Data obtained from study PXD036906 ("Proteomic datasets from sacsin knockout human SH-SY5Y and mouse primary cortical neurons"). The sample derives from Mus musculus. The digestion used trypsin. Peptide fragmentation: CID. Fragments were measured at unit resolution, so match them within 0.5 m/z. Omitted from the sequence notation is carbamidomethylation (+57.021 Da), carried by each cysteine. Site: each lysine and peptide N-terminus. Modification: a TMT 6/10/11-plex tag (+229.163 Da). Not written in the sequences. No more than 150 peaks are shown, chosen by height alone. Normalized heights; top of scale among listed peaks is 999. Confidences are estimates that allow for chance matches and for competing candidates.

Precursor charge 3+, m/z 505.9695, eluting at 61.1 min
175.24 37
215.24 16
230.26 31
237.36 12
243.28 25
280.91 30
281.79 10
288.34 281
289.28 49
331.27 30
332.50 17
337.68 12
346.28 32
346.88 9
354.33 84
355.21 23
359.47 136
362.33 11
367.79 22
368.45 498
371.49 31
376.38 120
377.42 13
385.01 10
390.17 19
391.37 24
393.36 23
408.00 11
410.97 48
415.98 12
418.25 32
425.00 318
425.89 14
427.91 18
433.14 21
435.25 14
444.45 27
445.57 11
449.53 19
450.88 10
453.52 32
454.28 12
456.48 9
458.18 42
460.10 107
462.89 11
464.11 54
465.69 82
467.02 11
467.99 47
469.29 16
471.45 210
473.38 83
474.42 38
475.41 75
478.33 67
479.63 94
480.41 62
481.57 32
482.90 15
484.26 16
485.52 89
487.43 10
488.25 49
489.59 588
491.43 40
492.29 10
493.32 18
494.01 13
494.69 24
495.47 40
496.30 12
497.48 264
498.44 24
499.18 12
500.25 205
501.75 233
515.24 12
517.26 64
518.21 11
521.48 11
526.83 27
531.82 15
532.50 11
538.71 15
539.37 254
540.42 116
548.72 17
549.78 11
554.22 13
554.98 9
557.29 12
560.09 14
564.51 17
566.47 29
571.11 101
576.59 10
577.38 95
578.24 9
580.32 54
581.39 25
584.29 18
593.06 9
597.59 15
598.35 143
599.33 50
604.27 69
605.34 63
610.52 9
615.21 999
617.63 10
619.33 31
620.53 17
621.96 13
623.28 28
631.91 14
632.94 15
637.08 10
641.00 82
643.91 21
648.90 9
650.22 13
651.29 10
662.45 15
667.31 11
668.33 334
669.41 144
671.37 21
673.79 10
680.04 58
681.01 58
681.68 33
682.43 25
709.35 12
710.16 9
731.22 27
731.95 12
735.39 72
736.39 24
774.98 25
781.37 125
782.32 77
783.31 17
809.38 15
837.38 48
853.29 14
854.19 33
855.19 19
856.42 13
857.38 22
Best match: GPITHLEYK
Probability correct: 99%
Could also be: nothing close
Modifications: only the fixed ones | Formula: C65[13C]8H116N14[15N]2O18 | Calculated mass: 1514.8863 Da | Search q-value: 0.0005 | From protein: AP-5 complex subunit mu-1 (Ap5m1, Q8BJ63) | Protein positions: 364-372 | Species: Mus musculus | Neutral mass: 1514.887 Da | Residues whose order the peaks leave open: P2-I3
Fragment assignments: 359.47 -> b5-H2O++, 368.45 -> b5++, 376.38 -> y1, 377.42 -> y1 13C, 425.00 -> b6++, 460.10 -> y5++, 489.59 -> b7++, 497.48 -> b3, 498.44 -> b3 13C, 500.25 -> prec-H2O+++, 539.37 -> y2, 540.42 -> y2 13C, 571.11 -> b8++, 598.35 -> b4, 599.33 -> b4 13C, 615.21 -> y8++, 668.33 -> y3, 669.41 -> y3 13C, 735.39 -> b5, 736.39 -> b5 13C, 781.37 -> y4, 782.32 -> y4 13C